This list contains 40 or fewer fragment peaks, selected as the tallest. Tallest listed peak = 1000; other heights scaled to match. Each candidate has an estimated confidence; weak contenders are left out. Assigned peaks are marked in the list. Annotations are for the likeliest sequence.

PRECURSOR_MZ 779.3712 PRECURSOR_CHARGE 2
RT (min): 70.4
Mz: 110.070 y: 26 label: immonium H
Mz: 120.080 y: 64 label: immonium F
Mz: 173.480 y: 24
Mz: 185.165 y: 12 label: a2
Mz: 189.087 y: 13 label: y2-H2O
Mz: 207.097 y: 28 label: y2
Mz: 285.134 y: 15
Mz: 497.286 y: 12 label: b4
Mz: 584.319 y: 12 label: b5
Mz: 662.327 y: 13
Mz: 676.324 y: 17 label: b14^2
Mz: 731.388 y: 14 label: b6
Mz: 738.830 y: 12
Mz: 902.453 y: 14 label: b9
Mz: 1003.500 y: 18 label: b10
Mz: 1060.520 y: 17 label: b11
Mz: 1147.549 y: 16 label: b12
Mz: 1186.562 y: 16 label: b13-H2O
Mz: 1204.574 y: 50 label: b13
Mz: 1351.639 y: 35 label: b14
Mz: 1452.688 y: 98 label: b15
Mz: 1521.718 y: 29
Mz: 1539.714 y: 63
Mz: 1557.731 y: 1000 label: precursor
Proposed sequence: LVFHSFGGGTGSGFTS
Match probability: 99%
Alternatives: nothing close
Formula: C71H100N18O22 | Precursor mass error: +1.2 ppm | Observed mass: 1556.728 Da

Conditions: Biological source: Homo sapiens. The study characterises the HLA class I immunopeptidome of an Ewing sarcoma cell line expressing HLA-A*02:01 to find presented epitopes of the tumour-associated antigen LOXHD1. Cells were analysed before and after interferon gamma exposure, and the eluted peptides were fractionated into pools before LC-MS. Sample conditions: run type: fraction series; strain: SK-N-MC expressing HLA-A*02:01; material: cells; health: Ewing sarcoma; treatment: untreated; extract: HLA class I peptides (bb7.2 immunoprecipitation); fraction: 3. Enzyme field: none; sample not digested. Recorded on Orbitrap Fusion.